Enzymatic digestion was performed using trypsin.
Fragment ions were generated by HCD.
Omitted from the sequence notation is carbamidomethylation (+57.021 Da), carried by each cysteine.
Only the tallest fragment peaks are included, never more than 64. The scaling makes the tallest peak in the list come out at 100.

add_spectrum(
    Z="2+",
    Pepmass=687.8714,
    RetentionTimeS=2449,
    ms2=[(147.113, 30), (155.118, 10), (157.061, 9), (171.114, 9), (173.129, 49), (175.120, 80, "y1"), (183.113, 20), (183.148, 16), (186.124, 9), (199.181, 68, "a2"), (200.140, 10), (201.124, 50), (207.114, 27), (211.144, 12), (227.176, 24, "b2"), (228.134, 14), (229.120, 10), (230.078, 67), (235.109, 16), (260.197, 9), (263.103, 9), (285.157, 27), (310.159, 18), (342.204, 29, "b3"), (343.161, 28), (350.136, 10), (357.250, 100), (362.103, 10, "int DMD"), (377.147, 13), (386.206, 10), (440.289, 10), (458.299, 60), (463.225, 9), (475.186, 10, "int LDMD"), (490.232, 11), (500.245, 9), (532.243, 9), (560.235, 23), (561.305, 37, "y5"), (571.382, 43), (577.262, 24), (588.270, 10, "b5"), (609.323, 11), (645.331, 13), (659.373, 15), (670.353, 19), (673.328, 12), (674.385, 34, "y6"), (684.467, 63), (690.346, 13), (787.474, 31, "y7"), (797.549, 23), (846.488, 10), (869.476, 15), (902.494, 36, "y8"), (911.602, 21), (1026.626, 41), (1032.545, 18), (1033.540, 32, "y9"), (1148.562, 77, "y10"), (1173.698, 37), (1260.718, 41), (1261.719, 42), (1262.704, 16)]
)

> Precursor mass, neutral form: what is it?
Neutral mass = 2 × (m/z − 1.00728) = 1373.728 Da.

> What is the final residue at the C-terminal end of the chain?
R (arginine).

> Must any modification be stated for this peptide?
No.

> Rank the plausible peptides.
LLDMDLLGEISR (prob. 0.99)
Probable co-eluting peptide: ISFDNLIITPIK [z=2] - y1 147.113, b2 201.124, y2 260.197, y3 357.250, y4 458.299, y5 571.382, b5 577.262, y6 684.467, b6 690.346, y7 797.549, y8 911.602, y9 1026.626, y10 1173.698, y11 1260.718